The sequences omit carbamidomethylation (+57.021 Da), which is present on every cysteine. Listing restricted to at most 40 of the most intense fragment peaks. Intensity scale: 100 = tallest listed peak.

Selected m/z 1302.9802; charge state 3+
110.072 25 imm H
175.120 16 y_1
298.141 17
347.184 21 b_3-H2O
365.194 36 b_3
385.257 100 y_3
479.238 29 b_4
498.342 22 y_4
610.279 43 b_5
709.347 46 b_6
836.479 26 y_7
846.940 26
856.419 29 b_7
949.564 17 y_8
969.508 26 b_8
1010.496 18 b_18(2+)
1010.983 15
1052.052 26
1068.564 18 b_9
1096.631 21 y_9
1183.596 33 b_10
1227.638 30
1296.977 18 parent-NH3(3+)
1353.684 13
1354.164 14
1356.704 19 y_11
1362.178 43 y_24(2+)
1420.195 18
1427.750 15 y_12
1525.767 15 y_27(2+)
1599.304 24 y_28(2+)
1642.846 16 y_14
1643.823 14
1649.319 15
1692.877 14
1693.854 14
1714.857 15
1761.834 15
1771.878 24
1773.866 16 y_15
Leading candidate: NLHNMVFIVDPAHETTAELMNTAEMFLSNHIPLR with an M+1 precursor
Chance of being right: 90%
Modifications: none; Backbone bonds with an ion: 19 of 33; Protein: UDP-glucose:glycoprotein glucosyltransferase 1 (UGGT1, Q9NYU2); Protein positions: 495-528; Protein's organism: Homo sapiens; Neutral mass: 3905.919 Da (M+1 peak); Order taken from the database: N1-H3, P11-E18, N21-T22, E24-M25, S28-H30, P32-L33

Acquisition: The sample analysed here came from Homo sapiens. Protease: trypsin. Precursors were fragmented using HCD.